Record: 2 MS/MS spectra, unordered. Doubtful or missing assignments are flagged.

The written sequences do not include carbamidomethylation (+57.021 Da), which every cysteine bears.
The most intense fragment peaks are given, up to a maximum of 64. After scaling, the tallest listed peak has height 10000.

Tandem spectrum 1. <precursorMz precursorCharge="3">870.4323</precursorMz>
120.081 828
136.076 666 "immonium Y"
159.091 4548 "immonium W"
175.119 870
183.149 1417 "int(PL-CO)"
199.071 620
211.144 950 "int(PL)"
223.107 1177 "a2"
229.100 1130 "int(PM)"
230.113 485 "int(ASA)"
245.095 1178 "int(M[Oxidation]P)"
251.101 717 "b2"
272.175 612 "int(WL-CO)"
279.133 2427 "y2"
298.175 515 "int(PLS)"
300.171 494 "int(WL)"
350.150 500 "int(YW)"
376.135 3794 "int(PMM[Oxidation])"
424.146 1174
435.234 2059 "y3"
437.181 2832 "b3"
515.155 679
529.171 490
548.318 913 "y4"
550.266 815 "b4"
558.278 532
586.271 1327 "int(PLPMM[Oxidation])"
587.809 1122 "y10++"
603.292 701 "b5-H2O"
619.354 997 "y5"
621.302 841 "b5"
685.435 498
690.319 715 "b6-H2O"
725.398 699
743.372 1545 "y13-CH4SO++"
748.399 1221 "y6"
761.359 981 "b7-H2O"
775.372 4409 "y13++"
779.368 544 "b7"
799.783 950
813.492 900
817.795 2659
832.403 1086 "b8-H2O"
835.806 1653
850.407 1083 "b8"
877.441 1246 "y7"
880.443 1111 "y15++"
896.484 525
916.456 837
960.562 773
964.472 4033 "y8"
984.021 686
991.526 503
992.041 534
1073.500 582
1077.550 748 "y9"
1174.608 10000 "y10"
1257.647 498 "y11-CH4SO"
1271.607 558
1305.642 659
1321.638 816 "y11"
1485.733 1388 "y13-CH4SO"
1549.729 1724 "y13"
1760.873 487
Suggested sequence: SYWLASAAPLPMM[Oxidation]PLSEEAIRPY
Reliability: about even, 50%
Alternatives: SYWLASAAPLPM[Oxidation]MPLSEEAIRPY [less likely, 35%]; SYWLASAAPLP[Oxidation]MMPLSEEAIRPY [less likely, 15%]

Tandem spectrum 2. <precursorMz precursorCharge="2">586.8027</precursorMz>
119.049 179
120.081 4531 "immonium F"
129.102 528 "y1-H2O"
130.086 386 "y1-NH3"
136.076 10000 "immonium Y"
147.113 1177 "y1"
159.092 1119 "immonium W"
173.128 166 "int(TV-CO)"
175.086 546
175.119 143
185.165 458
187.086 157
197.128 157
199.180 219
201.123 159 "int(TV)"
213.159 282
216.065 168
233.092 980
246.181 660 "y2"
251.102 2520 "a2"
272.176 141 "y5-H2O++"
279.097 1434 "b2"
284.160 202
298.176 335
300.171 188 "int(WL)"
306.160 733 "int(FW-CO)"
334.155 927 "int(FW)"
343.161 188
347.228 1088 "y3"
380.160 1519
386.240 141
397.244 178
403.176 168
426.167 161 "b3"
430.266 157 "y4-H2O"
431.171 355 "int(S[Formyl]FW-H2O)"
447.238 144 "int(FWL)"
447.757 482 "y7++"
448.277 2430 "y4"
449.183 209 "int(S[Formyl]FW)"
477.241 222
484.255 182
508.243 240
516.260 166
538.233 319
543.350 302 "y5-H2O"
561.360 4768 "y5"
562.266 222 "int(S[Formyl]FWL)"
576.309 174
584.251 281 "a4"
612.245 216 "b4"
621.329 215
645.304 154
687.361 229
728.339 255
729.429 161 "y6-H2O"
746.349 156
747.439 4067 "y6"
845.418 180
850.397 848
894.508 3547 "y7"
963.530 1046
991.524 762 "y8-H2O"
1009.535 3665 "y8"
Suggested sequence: YS[Formyl]FWLTTVK
Reliability: highly likely, 90%
Alternatives: none

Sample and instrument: Taxonomy: Homo sapiens. enzyme=trypsin. Instrument used: Orbitrap Fusion Lumos.